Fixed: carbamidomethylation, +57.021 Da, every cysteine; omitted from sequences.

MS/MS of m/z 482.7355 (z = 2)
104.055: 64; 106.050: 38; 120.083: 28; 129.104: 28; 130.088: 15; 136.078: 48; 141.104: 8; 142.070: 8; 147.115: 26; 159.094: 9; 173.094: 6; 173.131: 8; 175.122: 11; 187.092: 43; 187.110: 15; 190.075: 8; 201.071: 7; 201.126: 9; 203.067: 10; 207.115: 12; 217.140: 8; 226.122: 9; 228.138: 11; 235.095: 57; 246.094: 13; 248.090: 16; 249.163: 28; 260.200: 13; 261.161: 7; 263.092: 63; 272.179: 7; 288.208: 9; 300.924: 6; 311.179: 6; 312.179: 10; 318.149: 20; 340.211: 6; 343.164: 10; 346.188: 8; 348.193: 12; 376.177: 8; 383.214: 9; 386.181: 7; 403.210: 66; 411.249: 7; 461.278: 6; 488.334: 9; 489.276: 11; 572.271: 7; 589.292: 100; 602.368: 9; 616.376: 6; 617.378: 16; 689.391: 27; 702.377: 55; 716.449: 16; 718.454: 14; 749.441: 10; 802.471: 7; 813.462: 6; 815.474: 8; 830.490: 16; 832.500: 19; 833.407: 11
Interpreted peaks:
imm. M	104.055
imm. W	159.094
y1	175.122
a2	235.095
b2	263.092
y4	346.188
b3	376.177
y5-17	386.181
y5	403.210
y6-17	572.271
y6	589.292
y7	702.377
Matches:
1) MMIWGGGGR: 99%
Monoisotopic mass: 963.4419 Da | Error: +15.1 ppm | Matched intensity: 39% | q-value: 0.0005 | Protein's organism: Carnobacterium maltaromaticum

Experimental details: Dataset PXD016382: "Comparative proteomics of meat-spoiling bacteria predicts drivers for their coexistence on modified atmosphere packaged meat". Recorded for this sample: material: bacterial cells; medium: meat simulation medium; time: exponential growth phase. Digestion: trypsin. The instrument was Q Exactive HF-X, and the fragmentation method was HCD.